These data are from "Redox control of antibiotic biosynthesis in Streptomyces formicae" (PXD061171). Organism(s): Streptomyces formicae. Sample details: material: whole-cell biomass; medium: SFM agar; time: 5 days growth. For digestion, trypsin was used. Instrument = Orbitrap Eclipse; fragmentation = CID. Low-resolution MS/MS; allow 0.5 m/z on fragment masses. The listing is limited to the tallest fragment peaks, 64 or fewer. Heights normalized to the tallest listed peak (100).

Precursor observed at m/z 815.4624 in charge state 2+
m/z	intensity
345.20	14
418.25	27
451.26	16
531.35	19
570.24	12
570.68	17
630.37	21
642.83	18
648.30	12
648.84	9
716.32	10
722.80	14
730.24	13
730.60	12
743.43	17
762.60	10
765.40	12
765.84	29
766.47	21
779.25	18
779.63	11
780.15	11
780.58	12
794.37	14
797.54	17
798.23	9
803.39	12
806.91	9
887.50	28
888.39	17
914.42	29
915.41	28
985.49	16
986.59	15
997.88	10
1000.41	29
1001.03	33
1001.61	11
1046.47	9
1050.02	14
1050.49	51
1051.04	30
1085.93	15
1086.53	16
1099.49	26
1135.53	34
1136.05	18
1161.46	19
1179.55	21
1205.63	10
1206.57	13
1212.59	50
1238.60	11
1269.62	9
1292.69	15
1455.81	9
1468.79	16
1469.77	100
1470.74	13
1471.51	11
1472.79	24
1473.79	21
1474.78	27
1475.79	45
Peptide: [TMTpro]-LLVQEYELYR
Confidence: 99%
Mods: a TMTpro tag on the N-terminus; Theoretical neutral mass: 1628.9098 Da; Precursor mass error: +0.2 ppm; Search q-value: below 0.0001; Taxon: Streptomyces formicae
Fragment assignments: [(1050.49, "b6"), (1212.59, "y9"), (1000.41, "y7"), (887.50, "b5"), (418.25, "b1"), (1099.49, "y8"), (1179.55, "b7"), (630.37, "b3"), (531.35, "b2"), (743.43, "y5"), (888.39, "b5 iso1"), (451.26, "y3"), (1292.69, "b8"), (1455.81, "b9")]